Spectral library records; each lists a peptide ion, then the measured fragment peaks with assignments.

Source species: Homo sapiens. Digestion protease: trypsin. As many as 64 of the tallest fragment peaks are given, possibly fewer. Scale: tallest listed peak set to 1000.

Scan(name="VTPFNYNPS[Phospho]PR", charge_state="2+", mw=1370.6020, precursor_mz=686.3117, msms={
    272.177: (242, "y2+"),
    311.172: 127,
    328.188: 114,
    336.125: 142,
    349.188: 135,
    438.247: (86, "y4-H3PO4+"),
    452.181: 38,
    475.226: 106,
    536.228: (81, "y4+"),
    537.230: 145,
    537.263: (568, "y9-H3PO4++"),
    537.294: 158,
    537.772: 81,
    574.230: 102,
    586.017: 37,
    586.252: (735, "y9++"),
    586.720: 36,
    586.750: (1000, "y9++ iso1"),
    588.290: 291,
    596.714: 138,
    622.033: 33,
    622.816: 87,
    628.315: 218,
    636.272: 196,
    637.296: 107,
    650.264: (129, "y5+"),
    651.356: 64,
    657.281: 39,
    657.822: 61,
    662.785: 37,
    664.242: 155,
    677.304: (112, "precursor-H2O++"),
    678.013: 54,
    715.478: 97,
    762.307: 33,
    785.333: 40,
    788.434: 85,
    802.360: 74,
    813.332: (91, "y6+"),
    813.349: 44,
    813.377: 84,
    814.335: 110,
    830.403: 82,
    834.479: 92,
    838.408: 86,
    901.515: 78,
    903.464: 99,
    927.375: (239, "y7+"),
    956.416: 81,
    976.456: (55, "y8-H3PO4+"),
    976.486: 34,
    977.455: 99,
    977.576: 48,
    1009.376: 46,
    1059.485: 76,
    1073.536: (76, "y9-H3PO4+"),
    1074.441: (118, "y8+"),
    1074.507: 105,
    1075.553: 69,
    1085.406: 75,
    1128.509: 61,
    1171.510: (273, "y9+"),
    1171.551: 127,
    1171.636: 63
})
Match probability: 99%

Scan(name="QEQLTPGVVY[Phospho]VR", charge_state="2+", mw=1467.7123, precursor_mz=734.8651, msms={
    230.120: 65,
    280.166: 31,
    325.191: 77,
    369.141: (132, "b3-NH3+"),
    369.162: 25,
    454.233: 94,
    471.190: 44,
    482.216: 50,
    482.227: (142, "b4-NH3+"),
    482.268: 29,
    500.342: 33,
    517.220: (35, "y3+"),
    521.240: 38,
    530.226: 60,
    537.267: 56,
    547.258: 32,
    555.281: 29,
    565.251: 78,
    566.331: 24,
    572.303: (73, "a5+"),
    582.287: (163, "b5-H2O+"),
    583.272: (184, "b5-NH3+"),
    588.300: 42,
    600.297: (191, "b5+"),
    602.334: 25,
    606.315: (76, "y10++"),
    617.285: 71,
    654.350: 34,
    663.324: 30,
    679.297: 34,
    686.391: 42,
    695.834: 33,
    703.840: 42,
    704.345: 44,
    704.893: 37,
    715.358: (60, "y5+"),
    716.847: 53,
    718.846: 34,
    726.389: 41,
    727.371: 71,
    772.366: (97, "y6+"),
    772.400: 55,
    772.456: 41,
    869.431: (1000, "y7+"),
    869.437: 108,
    869.481: 27,
    869.503: 25,
    869.562: 42,
    870.485: 41,
    911.441: 34,
    953.461: (46, "y8-NH3+"),
    953.530: 26,
    970.477: (185, "y8+"),
    970.572: 29,
    971.545: 77,
    972.482: 54,
    1007.470: 38,
    1083.556: (59, "y9+"),
    1084.700: 33,
    1194.580: (26, "y10-NH3+"),
    1194.610: 33,
    1195.595: 47,
    1432.690: 114,
    1450.705: 608
})
Match probability: 99%